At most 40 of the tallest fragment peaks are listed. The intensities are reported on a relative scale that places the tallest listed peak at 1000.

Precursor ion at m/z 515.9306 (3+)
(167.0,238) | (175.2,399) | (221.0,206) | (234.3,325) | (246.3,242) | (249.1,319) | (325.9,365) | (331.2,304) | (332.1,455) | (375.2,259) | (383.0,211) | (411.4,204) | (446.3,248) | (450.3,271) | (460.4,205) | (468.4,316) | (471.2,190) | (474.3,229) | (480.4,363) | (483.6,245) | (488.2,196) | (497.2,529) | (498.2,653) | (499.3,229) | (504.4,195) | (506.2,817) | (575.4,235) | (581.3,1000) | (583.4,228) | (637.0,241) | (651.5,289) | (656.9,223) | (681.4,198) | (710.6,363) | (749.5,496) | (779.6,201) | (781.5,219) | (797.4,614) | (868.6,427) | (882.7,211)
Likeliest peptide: [Carbamidomethyl]-C[Carbamidomethyl]LHPLASETFVSK
Match confidence: 35%
Alternative assignments: C[Carbamidomethyl]LH[Carbamidomethyl]PLASETFVSK [35%]
Same sequence; the site is what is uncertain.
Observed mass: 1544.770 Da
Annotation for the leading candidate:
  234.3 y2
  480.4 y4
  581.3 y5
  710.6 y6
  797.4 y7
  868.6 y8
  331.2 b2
  468.4 b3
  749.5 b6
  375.2 b6++
  483.6 b8++
  656.9 b11++
  450.3 b3-H2O
  474.3 b8-H2O++

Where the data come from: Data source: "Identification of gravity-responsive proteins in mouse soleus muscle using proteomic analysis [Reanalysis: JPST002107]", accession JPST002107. The sample derives from Mus musculus. Proteomic study of mouse soleus muscle under altered gravity (spaceflight, hypergravity and hindlimb unloading) to find gravity-responsive proteins linked to muscle and bone loss. Muscles from male C57BL/6J mice were analysed against matched controls, and soluble and insoluble protein fractions appear to have been measured separately. Sample details: strain: C57BL/6J; material: soleus muscle; treatment: spaceflight. Proteolysis was carried out with trypsin. The instrument used was LTQ Orbitrap Elite. Expect fragment mass errors of up to 0.5 m/z.